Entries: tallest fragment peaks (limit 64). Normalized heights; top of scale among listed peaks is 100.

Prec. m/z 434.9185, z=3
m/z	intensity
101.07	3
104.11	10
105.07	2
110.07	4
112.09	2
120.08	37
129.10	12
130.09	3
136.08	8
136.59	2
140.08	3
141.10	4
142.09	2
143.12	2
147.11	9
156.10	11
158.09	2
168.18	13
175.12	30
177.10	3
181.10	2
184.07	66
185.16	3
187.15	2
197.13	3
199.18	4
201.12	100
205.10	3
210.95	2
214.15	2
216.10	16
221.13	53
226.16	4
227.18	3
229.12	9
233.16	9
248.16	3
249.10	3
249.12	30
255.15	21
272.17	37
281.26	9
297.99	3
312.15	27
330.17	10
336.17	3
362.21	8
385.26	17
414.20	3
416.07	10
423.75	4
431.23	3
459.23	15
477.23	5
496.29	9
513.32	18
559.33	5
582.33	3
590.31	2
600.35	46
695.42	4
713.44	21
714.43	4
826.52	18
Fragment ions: 175.12 = y1 +R, 272.17 = y2 +P, 136.59 = y2(2+), 385.26 = y3 +I, 513.32 = y4 +Q, 600.35 = y5 +S, 713.44 = y6 +L, 826.52 = y7 +L, 229.12 = b2 +DI, 330.17 = b3 +T, 477.23 = b4 +F, 590.31 = b5 +L, 158.09 = y1-17, 255.15 = y2-17, 496.29 = y4-17, 582.33 = y5-18, 695.42 = y6-18, 312.15 = b3-18, 459.23 = b4-18, 201.12 = a2, 199.18 = internal-LL-28, 216.10 = internal-SQ, 221.13 = internal-TF-28, 227.18 = internal-LL, 249.12 = internal-TF, 362.21 = internal-ITF, 101.07 = imm(Q), 112.09 = imm(R-17), 120.08 = imm(F)
Peptide: DITFLLSQIPR
How sure: 0.99
Mods: none
Monoisotopic mass: 1301.7343 Da
Mass error: -0.5 ppm
Share of listed intensity explained: 71%
Bond coverage: 9 of 10
Order not shown by the fragments: D1-I2

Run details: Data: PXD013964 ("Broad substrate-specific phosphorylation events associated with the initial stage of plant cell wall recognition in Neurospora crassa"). Sample: Neurospora crassa. Proteins were digested with trypsin. MS instrument: Q Exactive.